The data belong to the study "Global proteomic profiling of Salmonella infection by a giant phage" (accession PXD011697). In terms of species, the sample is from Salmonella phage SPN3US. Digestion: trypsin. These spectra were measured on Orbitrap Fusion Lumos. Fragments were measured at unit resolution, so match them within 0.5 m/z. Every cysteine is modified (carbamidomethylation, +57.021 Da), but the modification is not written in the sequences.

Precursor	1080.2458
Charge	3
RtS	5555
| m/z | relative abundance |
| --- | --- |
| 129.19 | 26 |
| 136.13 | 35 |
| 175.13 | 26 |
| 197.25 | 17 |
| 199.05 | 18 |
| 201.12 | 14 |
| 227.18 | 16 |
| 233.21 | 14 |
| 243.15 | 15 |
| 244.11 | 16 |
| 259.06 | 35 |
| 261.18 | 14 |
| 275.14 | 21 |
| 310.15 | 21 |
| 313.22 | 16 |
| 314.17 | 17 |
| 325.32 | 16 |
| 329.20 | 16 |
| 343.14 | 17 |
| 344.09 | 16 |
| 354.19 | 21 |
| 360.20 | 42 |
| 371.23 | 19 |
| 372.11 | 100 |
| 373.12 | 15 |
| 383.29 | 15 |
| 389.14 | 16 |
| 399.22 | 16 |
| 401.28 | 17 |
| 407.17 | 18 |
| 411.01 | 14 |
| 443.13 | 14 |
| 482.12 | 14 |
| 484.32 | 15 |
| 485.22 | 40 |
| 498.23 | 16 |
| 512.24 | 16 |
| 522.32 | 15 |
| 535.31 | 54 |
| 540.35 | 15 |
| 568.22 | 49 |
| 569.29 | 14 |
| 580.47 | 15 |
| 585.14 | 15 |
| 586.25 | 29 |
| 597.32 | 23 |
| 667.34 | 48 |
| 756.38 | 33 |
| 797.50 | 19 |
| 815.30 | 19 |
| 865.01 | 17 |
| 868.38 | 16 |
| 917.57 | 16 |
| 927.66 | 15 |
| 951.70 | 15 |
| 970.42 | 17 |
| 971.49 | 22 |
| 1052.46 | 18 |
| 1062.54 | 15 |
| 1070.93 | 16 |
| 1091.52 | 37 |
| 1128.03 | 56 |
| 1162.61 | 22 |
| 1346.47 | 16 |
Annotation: 535.31 [y5], 1091.52 [y10], 1162.61 [y11 +A], 971.49 [y19++], 1128.03 [y22++ +PTD], 259.06 [b2 +[Acetyl]-TD], 372.11 [b3 +L], 485.22 [b4 +I], 586.25 [b5 +T], 756.38 [b7 +VA], 354.19 [b3-H2O], 568.22 [b5-H2O], 667.34 [b6-H2O], 373.12 [b3 13C], 569.29 [b5-H2O 13C]
Best candidate: [Acetyl]-TDLITVAVEPTDSPVIAQALAGEEIKPGPHK
Assignment confidence: 20%
Not ruled out: [Acetyl]-TDLITVAVEPTDSPVIAQALAGEELKPGPHK (20%); another sequence or form (60%)
Observed mass: 3237.716 Da